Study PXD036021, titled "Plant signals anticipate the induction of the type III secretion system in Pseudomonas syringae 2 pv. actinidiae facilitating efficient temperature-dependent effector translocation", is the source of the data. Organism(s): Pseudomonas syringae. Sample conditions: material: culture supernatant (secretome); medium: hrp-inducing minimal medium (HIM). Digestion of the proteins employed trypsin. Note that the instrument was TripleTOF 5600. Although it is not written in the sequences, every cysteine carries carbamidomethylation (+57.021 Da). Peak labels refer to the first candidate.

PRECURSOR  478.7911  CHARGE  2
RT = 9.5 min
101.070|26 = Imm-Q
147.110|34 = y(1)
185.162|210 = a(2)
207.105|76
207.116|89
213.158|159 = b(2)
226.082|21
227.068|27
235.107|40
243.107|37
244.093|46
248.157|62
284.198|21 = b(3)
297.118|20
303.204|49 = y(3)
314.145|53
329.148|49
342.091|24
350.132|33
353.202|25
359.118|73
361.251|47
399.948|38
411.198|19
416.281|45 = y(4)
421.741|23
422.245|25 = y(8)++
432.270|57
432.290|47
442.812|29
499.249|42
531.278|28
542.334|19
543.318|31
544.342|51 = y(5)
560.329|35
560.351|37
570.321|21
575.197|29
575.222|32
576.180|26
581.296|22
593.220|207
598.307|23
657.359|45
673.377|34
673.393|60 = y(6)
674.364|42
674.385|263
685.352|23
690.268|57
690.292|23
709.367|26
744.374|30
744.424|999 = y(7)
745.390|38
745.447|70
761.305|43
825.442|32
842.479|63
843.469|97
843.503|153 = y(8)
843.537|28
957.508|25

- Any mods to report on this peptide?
  The answer is no.

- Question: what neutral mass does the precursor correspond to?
  955.568 Da [(m/z − 1.00728) × 2].

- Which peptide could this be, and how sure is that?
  {"IVAEQLGVK": 0.99}